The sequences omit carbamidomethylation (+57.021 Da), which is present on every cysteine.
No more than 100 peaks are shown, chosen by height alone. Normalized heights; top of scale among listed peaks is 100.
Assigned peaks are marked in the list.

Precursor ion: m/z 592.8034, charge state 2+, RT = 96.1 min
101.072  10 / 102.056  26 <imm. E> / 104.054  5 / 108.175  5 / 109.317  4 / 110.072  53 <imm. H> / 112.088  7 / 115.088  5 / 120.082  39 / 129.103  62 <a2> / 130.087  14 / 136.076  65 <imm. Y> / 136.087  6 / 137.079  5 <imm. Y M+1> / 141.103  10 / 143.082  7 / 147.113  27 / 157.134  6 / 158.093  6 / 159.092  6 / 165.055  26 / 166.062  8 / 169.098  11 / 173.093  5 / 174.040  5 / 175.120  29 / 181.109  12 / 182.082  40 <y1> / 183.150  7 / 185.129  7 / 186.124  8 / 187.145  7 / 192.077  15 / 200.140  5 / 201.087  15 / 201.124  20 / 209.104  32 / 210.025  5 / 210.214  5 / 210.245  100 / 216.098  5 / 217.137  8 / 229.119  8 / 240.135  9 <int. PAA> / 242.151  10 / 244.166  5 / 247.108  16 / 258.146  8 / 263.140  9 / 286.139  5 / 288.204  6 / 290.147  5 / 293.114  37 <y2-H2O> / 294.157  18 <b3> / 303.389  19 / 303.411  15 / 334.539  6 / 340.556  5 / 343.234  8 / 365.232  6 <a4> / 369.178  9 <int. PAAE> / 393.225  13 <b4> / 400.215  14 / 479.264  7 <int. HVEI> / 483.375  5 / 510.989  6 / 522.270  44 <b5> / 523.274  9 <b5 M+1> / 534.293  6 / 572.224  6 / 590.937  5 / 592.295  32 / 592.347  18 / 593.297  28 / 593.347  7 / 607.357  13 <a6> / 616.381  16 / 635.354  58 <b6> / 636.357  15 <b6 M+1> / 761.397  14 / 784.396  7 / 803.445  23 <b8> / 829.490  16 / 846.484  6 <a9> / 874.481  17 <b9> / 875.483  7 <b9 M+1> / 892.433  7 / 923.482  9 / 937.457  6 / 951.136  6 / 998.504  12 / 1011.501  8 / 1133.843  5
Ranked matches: {"GVHVEIPAAEY": "very high, 99%"}
PTMs: none | Formula: C54H81N13O17 | Theoretical neutral mass: 1183.5873 Da | Precursor mass error: +4.1 ppm | Explained intensity: 39% | Bonds covered: 7 of 10 | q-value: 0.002 | Taxon: Drosophila melanogaster | Cleavage: one end was not made by the enzyme

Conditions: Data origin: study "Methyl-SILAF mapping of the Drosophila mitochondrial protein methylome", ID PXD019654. Organism(s): Drosophila melanogaster. The protein sample was treated with trypsin for digestion. Fragmented by HCD.